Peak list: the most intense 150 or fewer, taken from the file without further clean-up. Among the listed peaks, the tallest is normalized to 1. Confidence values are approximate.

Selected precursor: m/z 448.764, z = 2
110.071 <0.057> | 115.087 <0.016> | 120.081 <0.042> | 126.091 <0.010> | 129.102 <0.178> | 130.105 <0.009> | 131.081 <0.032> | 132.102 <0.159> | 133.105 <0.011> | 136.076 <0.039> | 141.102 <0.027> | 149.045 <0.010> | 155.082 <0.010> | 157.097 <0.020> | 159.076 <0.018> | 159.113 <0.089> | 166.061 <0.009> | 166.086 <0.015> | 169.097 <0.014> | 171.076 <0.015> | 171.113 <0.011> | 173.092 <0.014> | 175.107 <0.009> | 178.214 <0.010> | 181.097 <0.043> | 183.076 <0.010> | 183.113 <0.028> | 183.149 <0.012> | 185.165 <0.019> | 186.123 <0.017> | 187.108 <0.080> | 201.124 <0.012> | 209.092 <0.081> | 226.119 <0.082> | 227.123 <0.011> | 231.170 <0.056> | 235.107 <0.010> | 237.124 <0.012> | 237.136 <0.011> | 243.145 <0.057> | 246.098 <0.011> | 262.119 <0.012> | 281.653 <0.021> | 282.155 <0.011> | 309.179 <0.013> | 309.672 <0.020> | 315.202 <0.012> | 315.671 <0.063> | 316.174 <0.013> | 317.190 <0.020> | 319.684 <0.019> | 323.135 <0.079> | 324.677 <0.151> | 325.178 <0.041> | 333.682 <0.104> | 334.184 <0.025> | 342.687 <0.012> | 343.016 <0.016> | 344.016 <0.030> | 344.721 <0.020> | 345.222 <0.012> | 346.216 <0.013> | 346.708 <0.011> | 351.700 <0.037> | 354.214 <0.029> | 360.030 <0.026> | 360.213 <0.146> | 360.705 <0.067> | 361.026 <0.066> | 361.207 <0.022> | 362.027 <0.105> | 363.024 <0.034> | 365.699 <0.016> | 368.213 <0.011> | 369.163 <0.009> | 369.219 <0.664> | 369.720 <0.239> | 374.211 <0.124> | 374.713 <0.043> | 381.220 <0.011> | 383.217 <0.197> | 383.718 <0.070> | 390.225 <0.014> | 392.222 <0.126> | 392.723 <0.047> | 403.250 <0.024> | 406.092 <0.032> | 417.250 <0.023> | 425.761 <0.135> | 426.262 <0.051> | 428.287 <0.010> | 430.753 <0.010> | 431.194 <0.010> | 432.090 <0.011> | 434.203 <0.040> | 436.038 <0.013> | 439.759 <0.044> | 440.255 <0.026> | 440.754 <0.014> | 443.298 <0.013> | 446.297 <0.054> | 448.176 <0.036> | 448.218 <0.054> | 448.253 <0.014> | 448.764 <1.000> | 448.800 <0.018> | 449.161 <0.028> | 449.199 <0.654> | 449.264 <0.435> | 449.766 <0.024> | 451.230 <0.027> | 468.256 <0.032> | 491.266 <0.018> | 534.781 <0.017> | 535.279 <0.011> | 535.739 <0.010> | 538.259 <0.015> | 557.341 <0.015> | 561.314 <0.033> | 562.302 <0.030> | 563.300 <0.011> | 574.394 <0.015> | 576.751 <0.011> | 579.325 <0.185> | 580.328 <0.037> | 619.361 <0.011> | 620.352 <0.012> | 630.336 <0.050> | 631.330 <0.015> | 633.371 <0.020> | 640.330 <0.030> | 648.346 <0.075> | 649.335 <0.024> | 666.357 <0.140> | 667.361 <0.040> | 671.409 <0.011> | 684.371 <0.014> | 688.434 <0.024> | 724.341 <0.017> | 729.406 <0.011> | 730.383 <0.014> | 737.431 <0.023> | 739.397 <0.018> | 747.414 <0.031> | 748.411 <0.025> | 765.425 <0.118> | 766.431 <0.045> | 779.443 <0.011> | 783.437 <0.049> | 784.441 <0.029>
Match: (pyro)-QPNKKSVL
Certainty: almost certain
Lower-ranked matches: n/a
Modified residues: cyclisation to pyroglutamate on the N-terminus
Monoisotopic mass: 895.5127 Da
Share of listed intensity explained: 41%
Source protein: Glucose 1,6-bisphosphate synthase (PGM2L1, Q6PCE3)
Position in protein: 539-546
Observed mass: 895.513 Da
Fragment assignments: 448.764 -> prec++; 383.217 -> b7++; 579.325 -> b5; 132.102 -> y1; 324.677 -> b6-H2O++; 666.357 -> b6; 374.211 -> b7-H2O++; 765.425 -> b7; 333.682 -> b6++; 226.119 -> b4++; 209.092 -> b2; 323.135 -> b3; 648.346 -> b6-H2O; 383.718 -> b7++ isotope; 231.170 -> y2; 446.297 -> y4; 766.431 -> b7 isotope; 439.759 -> prec-H2O++; 181.097 -> a2; 374.713 -> b7-H2O++ isotope; 325.178 -> b6-H2O++ isotope; 434.203 -> b4-NH3; 667.361 -> b6 isotope; 580.328 -> b5 isotope; 561.314 -> b5-H2O; 747.414 -> b7-H2O; 562.302 -> b5-NH3; 451.230 -> b4; 440.255 -> prec-NH3++; 334.184 -> b6++ isotope; 748.411 -> b7-H2O isotope; 688.434 -> y6; 649.335 -> b6-NH3; 737.431 -> a7; 281.653 -> b5-NH3++; 344.721 -> y6++; 574.394 -> y5; 440.754 -> prec-NH3++ isotope; 443.298 -> internal-KKSV; 315.202 -> internal-KSV; 345.222 -> y6++ isotope; 671.409 -> y6-NH3; 282.155 -> b5-NH3++ isotope; 133.105 -> y1 isotope; 563.300 -> b5-NH3 isotope; 428.287 -> y4-H2O

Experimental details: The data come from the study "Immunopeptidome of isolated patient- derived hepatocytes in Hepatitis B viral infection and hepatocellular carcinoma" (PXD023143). The sample was sourced from Homo sapiens. Sample conditions: extract: HLA-I bound peptides (immunoprecipitation). There was no protease digestion in this experiment. The spectra come from Orbitrap Fusion Lumos, and fragmentation was by HCD.